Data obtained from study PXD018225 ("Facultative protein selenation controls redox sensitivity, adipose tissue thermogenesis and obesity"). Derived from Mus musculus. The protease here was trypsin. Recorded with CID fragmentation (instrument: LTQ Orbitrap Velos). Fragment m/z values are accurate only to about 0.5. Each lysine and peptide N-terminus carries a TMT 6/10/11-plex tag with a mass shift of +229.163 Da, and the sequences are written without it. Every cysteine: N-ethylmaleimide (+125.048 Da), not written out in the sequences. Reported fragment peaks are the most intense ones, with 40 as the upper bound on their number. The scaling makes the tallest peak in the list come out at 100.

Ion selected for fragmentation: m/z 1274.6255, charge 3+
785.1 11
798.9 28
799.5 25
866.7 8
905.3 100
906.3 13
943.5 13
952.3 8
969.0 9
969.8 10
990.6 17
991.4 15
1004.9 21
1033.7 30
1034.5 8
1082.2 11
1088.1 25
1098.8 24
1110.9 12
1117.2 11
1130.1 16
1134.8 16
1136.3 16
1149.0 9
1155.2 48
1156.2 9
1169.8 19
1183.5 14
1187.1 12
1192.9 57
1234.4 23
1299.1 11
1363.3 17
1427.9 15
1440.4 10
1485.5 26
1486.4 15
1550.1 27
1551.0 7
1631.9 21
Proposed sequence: KSPATPQAKPDGAAGMAAEEEEDEYSGGLC (prob. 0.90)
Elemental formula: C154[13C]12H260N37[15N]3O58S2
Monoisotopic mass: 3820.8380 Da
Precursor error: +4.4 ppm
Matched intensity: 58%
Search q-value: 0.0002
Fragment ions: b11++ 905.3 | b5 943.5 | b22+++ 952.3 | b14++ 1004.9 | b25+++ 1088.1 | b16++ 1098.8 | b26+++ 1117.2 | b28+++ 1155.2 | b18++ 1169.8 | b29+++ 1192.9 | b19++ 1234.4 | b20++ 1299.1 | b21++ 1363.3 | b22++ 1427.9 | y25++ 1440.4 | b23++ 1485.5 | b24++ 1550.1